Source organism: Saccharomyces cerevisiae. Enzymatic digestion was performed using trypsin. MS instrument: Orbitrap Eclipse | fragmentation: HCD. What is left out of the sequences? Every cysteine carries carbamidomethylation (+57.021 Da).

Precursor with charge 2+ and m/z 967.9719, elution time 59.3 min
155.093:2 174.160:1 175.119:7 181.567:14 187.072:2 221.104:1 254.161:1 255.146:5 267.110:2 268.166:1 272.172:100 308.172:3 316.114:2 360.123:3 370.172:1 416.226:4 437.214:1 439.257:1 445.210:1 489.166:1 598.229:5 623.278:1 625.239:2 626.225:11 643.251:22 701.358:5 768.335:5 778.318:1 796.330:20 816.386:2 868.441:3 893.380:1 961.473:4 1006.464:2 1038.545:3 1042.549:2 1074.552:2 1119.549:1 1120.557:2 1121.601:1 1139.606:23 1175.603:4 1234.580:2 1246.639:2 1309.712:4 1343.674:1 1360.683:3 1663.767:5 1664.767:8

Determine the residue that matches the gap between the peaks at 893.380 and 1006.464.
Measured gap 113.084 versus residue mass 113.084: a match to leucine or isoleucine (L/I).

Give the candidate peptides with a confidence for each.
(+42.01)-MGEEHK(+42.01)PLLDASGVDPR
Assignment confidence: firm, 99%

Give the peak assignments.
y(1) at 175.12, internal GE at 187.07, y(2)-H2O at 254.16, y(2)-NH3 at 255.15, internal EH at 267.11, internal K(+42.01)P at 268.17, y(2) at 272.17, internal HK(+42.01) at 308.17, internal GEE at 316.11, b(3) at 360.12, y(3)-NH3 at 370.17, internal EHK(+42.01) at 437.21, internal PLLD at 439.26, b(4) at 489.17, a(5) at 598.23, b(5) at 626.23, y(7) at 701.36, a(6) at 768.34, b(6)-H2O at 778.32, b(6) at 796.33, y(8) at 816.39, b(7) at 893.38, b(8) at 1006.46, y(10) at 1042.55, b(9) at 1119.55, y(11)-H2O at 1121.60, y(11) at 1139.61, b(10) at 1234.58, y(12) at 1309.71, b(15) at 1663.77, b(15) iso1 at 1664.77

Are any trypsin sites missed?
No.

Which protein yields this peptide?
Cell division control protein 48 (CDC48, P25694), residues 1 to 17.

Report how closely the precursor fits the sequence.
The m/z should be 967.9675 in theory, so the error is +4.6 ppm.

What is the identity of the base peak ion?
You are looking at y(2) at m/z 272.172, which corresponds to the last 2 residues (PR), charge 1+.